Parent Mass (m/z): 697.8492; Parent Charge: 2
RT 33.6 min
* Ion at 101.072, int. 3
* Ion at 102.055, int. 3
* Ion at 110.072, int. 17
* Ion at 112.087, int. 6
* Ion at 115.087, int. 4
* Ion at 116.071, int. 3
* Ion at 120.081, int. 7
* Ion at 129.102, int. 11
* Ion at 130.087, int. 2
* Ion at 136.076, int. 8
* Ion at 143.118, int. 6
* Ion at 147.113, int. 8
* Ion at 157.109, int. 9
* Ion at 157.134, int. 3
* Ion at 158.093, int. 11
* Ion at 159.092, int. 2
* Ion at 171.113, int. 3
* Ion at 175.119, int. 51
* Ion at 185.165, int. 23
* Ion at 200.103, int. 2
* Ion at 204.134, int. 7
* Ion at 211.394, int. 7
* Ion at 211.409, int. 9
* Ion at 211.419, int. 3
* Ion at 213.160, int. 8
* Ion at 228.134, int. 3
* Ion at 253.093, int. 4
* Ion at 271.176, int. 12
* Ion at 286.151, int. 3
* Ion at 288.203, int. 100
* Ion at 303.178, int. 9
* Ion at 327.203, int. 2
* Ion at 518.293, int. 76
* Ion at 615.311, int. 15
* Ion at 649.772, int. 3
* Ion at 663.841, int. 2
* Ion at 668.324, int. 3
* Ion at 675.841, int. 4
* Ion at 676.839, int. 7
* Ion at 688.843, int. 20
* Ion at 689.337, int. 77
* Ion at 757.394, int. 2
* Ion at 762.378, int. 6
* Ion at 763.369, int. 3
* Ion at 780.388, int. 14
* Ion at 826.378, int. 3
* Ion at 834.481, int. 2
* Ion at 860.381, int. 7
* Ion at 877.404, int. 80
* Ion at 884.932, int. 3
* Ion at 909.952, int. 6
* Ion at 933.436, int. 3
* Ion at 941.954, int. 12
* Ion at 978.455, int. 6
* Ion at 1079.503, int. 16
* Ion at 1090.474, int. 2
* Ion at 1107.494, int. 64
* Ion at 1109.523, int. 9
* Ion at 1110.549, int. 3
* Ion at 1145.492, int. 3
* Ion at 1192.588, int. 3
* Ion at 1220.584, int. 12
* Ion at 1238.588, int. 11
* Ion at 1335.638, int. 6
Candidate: RESLEFDTEIR
Confidence in the match: 0.99
Modified residues: none; Elemental formula: C59H95N17O22; Precursor mass error: +0.1 ppm; Backbone bonds with an ion: 8 of 10; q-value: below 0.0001; Measured neutral mass: 1393.684 Da; Order not shown by the fragments: S3-E5
Identified fragments: y2 at 288.203 | b7 at 877.404 | prec-17^2 at 689.337 | y4 at 518.293 | b9 at 1107.494 | y1 at 175.119 | prec-18^2 at 688.843 | a9 at 1079.503 | b5 at 615.311 | y6 at 780.388 | y2-17 at 271.176 | b10 at 1220.584 | y10 at 1238.588 | y1-17 at 158.093 | y1-18 at 157.109 | b7-17 at 860.381 | imm. F at 120.081 | imm. R-17 at 112.087 | b8 at 978.455 | b6 at 762.378 | b2 at 286.151 | a10 at 1192.588 | imm. E at 102.055 | y6-17 at 763.369 | b9-17 at 1090.474

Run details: This sample is of Cupriavidus necator H16 origin. Sample conditions: strain: H16 (DSM 428); genome: GCA_000009285.2; material: whole cells; setting: chemostat steady state; medium: minimal medium, ammonium limitation (fructose carbon source); dilution rate: 0.20 per hour. Cleaved with trypsin. How were the spectra acquired? On Q Exactive HF, using HCD.